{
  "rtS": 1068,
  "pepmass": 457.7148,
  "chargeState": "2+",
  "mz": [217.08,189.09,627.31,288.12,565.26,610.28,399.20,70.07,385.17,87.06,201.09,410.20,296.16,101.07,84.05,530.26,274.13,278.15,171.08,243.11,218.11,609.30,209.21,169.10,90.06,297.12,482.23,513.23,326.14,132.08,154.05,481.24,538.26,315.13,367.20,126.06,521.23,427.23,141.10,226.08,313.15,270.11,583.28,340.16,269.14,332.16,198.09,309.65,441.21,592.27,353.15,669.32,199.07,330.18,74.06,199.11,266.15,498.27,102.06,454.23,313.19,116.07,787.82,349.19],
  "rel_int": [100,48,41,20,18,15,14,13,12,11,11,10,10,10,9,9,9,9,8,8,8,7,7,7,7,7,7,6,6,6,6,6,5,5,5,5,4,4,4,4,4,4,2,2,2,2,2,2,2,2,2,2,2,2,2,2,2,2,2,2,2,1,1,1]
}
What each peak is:
imm(P)	70.07
imm(T)	74.06
imm(E-H2O)	84.05
imm(N)	87.06
y1	90.06
imm(Q)	101.07
imm(E)	102.06
int. AP-CO	141.10
int. AP	169.10
a2	189.09
b2-H2O	199.07
int. PT	199.11
y2-NH3	201.09
b2	217.08
y2	218.11
int. NQ	243.11
int. APP	266.15
b3-H2O	270.11
int. PPT-H2O	278.15
b3	288.12
int. PPT	296.16
int. PTN	313.15
y3-NH3	315.13
y3	332.16
int. APPT	367.20
b4	385.17
int. PPTN	410.20
int. PTNQ	441.21
a5	454.23
b5	482.23
y5-NH3	513.23
y5	530.26
int. PPTNQ	538.26
b6-H2O	565.26
b6	583.28
y6-H2O	609.30
y6-NH3	610.28
y6	627.31
Candidate: SEAPPTNQA, probability 99%
Molecular formula: C37H59N11O16 | Mass error: +1.0 ppm | Explained intensity: 80% | Backbone bonds with an ion: 7 of 8 | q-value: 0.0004 | Source protein: Melanoma-associated antigen D1 (MAGED1, Q9Y5V3) | Position in protein: 37-45 | Taxon: Homo sapiens | Precursor neutral mass: 913.415 Da | Stretches of unproven order: S1-E2

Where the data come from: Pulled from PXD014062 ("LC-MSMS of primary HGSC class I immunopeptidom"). Derived from Homo sapiens. Survey of the MHC class I immunopeptidome of primary high-grade serous ovarian cancer tumors to find tumor-specific antigens, including those from non-exonic and aberrantly expressed sequences. Each tumor was analysed separately, with some tumors injected twice; there are no treatment or control groups. Experimental condition: material: ovarian tumor tissue; clinical group: high-grade serous ovarian carcinoma; extract: MHC class I immunoprecipitated peptides (W6/32). Data were acquired on peptides that had not been treated with a protease. For these measurements the instrument was Q Exactive HF.